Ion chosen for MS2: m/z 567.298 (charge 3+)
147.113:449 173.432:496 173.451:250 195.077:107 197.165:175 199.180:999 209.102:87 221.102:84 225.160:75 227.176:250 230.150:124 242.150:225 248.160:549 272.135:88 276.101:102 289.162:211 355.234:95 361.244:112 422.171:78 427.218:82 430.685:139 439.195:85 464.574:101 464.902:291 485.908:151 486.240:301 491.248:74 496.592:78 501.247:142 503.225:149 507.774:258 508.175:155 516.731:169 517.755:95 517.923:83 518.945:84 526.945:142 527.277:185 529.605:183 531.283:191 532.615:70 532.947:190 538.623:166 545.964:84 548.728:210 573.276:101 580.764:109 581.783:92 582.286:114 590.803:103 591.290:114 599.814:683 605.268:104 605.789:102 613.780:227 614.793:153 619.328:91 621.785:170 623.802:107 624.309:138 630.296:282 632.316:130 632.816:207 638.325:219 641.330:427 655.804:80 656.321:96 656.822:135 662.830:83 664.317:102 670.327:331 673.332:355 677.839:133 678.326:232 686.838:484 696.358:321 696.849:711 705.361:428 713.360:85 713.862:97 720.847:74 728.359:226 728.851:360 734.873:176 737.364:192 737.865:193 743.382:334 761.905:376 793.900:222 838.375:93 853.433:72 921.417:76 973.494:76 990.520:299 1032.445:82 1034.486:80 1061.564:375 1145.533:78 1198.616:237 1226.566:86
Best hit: ILQM[+15.9949]HANTREEITK
Certainty: 99%
Modified residues: oxidation on M4
Theoretical neutral mass: 1698.8723 Da
Matched intensity: 42%
Protein: Elongation factor G (fusA, Q18CF4)
Location: 353-366
Taxon: Clostridioides difficile
Observed mass: 1698.872 Da
Peak assignments:
a(2): 199.180
y(10)²⁺: 599.814
y(2): 248.160
y(1): 147.113
y(12)-CH4SO²⁺: 705.361
y(11)-CH4SO²⁺: 641.330
y(13)-CH4SO²⁺: 761.905
y(9): 1061.564
y(12)-NH3²⁺: 728.851
y(11)²⁺: 673.332
b(11)²⁺: 670.327
y(8): 990.520
b(2): 227.176
y(10): 1198.616
y(12)-H2O²⁺: 728.359
y(13)²⁺: 793.900
y(12)²⁺ M+1: 737.865
y(12)²⁺: 737.364
y(9)²⁺: 531.283
y(13)³⁺: 529.605
y(2)-H2O: 230.150
y(3): 361.244
y(10)-H2O²⁺: 590.803
y(11)-H2O²⁺: 664.317
b(3): 355.234
y(5): 619.328
precursor-CH4SO³⁺: 545.964
y(8)-NH3: 973.494

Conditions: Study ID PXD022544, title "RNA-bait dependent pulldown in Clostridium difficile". This one is from Clostridioides difficile 630. Digestion was done with trypsin. How were the spectra acquired? On Orbitrap Fusion, using HCD.